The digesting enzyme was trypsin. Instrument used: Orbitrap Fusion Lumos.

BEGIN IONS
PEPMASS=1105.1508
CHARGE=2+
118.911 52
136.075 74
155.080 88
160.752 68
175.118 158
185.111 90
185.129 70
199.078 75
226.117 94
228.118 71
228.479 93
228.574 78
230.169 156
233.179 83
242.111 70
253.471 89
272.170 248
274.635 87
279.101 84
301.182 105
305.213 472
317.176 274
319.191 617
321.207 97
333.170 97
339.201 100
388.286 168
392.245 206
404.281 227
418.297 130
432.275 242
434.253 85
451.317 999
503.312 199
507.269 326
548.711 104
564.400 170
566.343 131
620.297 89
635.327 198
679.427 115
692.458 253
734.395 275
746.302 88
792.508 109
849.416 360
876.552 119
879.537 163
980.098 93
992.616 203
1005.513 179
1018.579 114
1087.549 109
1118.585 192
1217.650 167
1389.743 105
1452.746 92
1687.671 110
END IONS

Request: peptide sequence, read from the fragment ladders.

Precursor: m/z 1105.1508; charge: 2+; neutral mass: 2208.287 Da.

Take water plus a proton (19.018) as the start and read the y series from the C-terminus:
y1 451.317: +432.299 = K(+304.21)
y2 566.343: +115.026 = D
y3 679.427: +113.084 = L/I
y4 792.508: +113.081 = L/I
y5 879.537: +87.029 = S
y6 992.616: +113.079 = L/I
Interval from the last y ion to the full peptide (MH+): 1216.68 = a gap, left open

b series read N-terminus first; origin at a proton (1.007):
b1 392.245: +391.238 = S with the terminal +304.21
b2 507.269: +115.024 = D
b3 635.327: +128.058 = Q
b4 734.395: +99.068 = V
b5 849.416: +115.021 = tentatively D
b ion 1005.513: +156.097 = possibly R, or G + V (order not shown)
b ion 1118.585: +113.072 = L/I
b ion 1217.650: +99.065 = V

So far the sequence reads (+304.21)-SDQV[gap 115.021][gap 156.097]LVLSLLDK(+304.21), with masses in place of the unread parts. Mass does not tell L from I, so L stands for either.

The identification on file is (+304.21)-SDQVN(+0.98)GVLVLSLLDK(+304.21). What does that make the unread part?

- N(+0.98): calculated 115.027, observed 115.021
- GV: calculated 156.090, observed 156.097
Total: 2208.286 Da calculated, 2208.287 Da from the precursor.

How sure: 99%
Peak annotations:
- 305.213: intact tag
- 392.245: b1+
- 451.317: y1+
- 507.269: b2+
- 566.343: y2+
- 635.327: b3+
- 679.427: y3+
- 734.395: b4+
- 792.508: y4+
- 849.416: b5+
- 879.537: y5+
- 992.616: y6+
- 1005.513: b7+
- 1118.585: b8+
- 1217.650: b9+